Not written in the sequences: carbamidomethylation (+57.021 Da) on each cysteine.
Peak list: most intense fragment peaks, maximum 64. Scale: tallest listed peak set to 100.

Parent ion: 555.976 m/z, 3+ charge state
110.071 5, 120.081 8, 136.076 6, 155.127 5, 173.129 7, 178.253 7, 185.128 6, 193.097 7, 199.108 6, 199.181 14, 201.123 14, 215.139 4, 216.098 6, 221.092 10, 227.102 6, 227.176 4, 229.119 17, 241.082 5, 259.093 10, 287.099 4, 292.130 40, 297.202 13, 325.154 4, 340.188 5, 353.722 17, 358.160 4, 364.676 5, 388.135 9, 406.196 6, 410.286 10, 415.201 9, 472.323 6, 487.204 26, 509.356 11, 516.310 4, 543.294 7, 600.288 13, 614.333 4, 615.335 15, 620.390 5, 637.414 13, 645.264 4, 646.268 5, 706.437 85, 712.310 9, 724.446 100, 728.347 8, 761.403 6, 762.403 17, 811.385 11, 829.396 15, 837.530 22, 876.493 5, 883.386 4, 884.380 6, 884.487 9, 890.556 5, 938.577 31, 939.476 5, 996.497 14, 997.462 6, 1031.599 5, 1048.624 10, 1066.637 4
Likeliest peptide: VEEEIQTLSQVLAAK[+8.0142]
Confidence: near certain
Elemental formula: C66[13C]6H124N16[15N]2O26
Calculated monoisotopic mass: 1664.9076 Da
Explained intensity: 62%
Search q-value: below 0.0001
Measured neutral mass: 1664.906 Da
Stretches of unproven order: V1-E2
Fragment assignments: y1 (155.13), internal LA (185.13), a2 (201.12), internal TL (215.14), internal SQ (216.10), b2 (229.12), internal EE-H2O (241.08), internal EE (259.09), y3 (297.20), y7-H2O++ (353.72), b3 (358.16), internal EEE (388.14), y4 (410.29), b4 (487.20), y5 (509.36), b5 (600.29), y6-NH3 (620.39), y6 (637.41), y7-H2O (706.44), y7 (724.45), b6 (728.35), b7-H2O (811.39), b7 (829.40), y8 (837.53), y9 (938.58), y10-H2O (1048.62), y10 (1066.64)

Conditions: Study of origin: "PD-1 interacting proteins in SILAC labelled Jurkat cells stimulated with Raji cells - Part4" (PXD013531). Biological source: Homo sapiens. Experimental condition: strain: Jurkat T cells with heavy-labelled Raji B cells; material: PD-1-OST affinity-purified complexes from cell lysate; extract: Strep-Tactin affinity purification. Digestion: trypsin. Tandem mass spectra were obtained on Orbitrap Fusion Lumos. Fragments with a clear isotope pattern were recalculated as singly charged ions.